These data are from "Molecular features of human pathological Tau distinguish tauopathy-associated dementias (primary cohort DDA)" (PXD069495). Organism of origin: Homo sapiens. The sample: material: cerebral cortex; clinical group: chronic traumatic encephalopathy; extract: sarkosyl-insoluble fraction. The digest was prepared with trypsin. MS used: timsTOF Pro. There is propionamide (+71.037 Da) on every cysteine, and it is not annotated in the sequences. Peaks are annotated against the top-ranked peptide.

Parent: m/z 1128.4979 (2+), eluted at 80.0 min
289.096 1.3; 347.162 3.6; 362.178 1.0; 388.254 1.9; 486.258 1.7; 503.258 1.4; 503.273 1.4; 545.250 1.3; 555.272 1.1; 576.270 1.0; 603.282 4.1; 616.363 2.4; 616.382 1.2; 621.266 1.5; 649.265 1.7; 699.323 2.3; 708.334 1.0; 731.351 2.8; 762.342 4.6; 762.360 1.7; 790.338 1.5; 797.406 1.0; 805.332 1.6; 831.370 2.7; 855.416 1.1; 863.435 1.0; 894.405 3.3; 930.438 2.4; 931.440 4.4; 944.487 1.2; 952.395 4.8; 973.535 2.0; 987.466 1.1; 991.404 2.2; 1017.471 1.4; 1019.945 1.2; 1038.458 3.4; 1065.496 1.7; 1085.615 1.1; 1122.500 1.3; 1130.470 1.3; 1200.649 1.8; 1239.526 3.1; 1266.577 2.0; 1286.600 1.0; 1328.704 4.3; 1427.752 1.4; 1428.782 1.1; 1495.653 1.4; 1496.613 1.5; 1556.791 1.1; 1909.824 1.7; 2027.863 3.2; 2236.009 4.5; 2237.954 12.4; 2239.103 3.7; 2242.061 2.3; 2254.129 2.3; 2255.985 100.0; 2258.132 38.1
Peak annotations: y5 = 576.27, y7 = 805.33, y8 = 952.40, y9 = 1065.50, y10 = 1239.53, b5 = 503.26, b8 = 790.34, b10 = 1017.47, b17 = 1909.82, b12-H2O = 1286.60, a8 = 762.34, prec = 2255.99
ID: INAGFGDDLNCIFNDDNAEK (strong)
PTMs: only the fixed ones; Chemical formula: C95H142N26O36S; Calculated monoisotopic mass: 2254.9801 Da; Precursor error: +0.5 ppm; Bonds covered: 8 of 19; From protein: DNA-directed RNA polymerase II subunit RPB1 (POLR2A, P24928); Protein positions: 1235-1254; Neutral mass: 2254.981 Da